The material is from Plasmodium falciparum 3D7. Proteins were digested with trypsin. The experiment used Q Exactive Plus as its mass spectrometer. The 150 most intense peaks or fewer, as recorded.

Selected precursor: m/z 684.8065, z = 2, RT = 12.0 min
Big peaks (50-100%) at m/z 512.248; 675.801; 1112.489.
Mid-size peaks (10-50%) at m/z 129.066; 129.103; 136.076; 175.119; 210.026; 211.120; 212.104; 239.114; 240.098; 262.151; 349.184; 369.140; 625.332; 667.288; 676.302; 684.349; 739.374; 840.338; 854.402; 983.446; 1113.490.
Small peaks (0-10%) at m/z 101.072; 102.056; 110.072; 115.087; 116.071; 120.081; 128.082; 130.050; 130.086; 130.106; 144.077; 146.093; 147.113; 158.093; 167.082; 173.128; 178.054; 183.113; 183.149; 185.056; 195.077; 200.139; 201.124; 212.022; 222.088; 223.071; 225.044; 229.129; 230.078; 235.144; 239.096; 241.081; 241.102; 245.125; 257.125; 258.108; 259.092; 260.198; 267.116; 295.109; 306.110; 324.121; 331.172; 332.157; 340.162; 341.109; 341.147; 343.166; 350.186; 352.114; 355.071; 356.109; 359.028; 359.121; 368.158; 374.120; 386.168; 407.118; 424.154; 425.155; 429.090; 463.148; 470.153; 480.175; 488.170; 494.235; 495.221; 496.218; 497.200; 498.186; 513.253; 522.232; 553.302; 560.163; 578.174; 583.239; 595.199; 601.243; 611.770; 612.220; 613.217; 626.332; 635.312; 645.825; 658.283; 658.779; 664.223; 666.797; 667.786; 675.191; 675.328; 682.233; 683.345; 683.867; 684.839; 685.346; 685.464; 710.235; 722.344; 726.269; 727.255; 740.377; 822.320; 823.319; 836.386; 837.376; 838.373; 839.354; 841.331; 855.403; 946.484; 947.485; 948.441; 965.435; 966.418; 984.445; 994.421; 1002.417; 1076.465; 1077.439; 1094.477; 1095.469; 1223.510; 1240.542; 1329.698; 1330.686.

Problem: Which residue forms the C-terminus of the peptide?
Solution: It is arginine (R).

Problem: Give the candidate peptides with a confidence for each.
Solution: QQEEDNLYSSR (confidence 0.99)

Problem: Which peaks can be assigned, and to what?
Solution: 101.072 is a1, 102.056 is E immonium, 136.076 is Y immonium, 158.093 is y1-NH3, 175.119 is y1, 229.129 is a2, 230.078 is int(DN), 239.114 is b2-H2O, 240.098 is b2-NH3, 241.081 is int(EE-H2O), 241.102 is b2-NH3 13C, 245.125 is y2-NH3, 257.125 is b2, 258.108 is int(QE), 259.092 is int(EE), 262.151 is y2, 331.172 is y3-H2O, 332.157 is y3-NH3, 341.109 is int(EDN-H2O), 349.184 is y3, 350.186 is y3 13C, 356.109 is int(EED-H2O), 359.121 is int(EDN), 368.158 is b3-H2O, 369.140 is b3-NH3, 374.120 is int(EED), 386.168 is b3, 494.235 is y4-H2O, 495.221 is y4-NH3, 497.200 is b4-H2O, 498.186 is b4-NH3, 512.248 is y4, 513.253 is y4 13C, 611.770 is y10-H2O++, 625.332 is y5, 626.332 is y5 13C, 675.801 is p-H2O++, 676.302 is p-H2O++ 13C, 722.344 is y6-NH3, 726.269 is b6-H2O, 727.255 is b6-NH3, 739.374 is y6, 740.377 is y6 13C, 836.386 is y7-H2O, 837.376 is y7-NH3, 838.373 is y7-NH3 13C, 839.354 is b7-H2O, 840.338 is b7-NH3, 854.402 is y7, 855.403 is y7 13C, 965.435 is y8-H2O, 966.418 is y8-NH3, 983.446 is y8, 984.445 is y8 13C, 1002.417 is b8-H2O, 1094.477 is y9-H2O, 1112.489 is y9, 1113.490 is y9 13C, 1223.510 is y10-NH3, 1240.542 is y10

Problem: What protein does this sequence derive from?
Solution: Eukaryotic translation initiation factor 3 subunit D (PF3D7_1007900, Q8IJW4), residues 115 to 125.

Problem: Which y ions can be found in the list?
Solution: y1, y2, y3, y4, y5, y6, y7, y8, y9 and y10.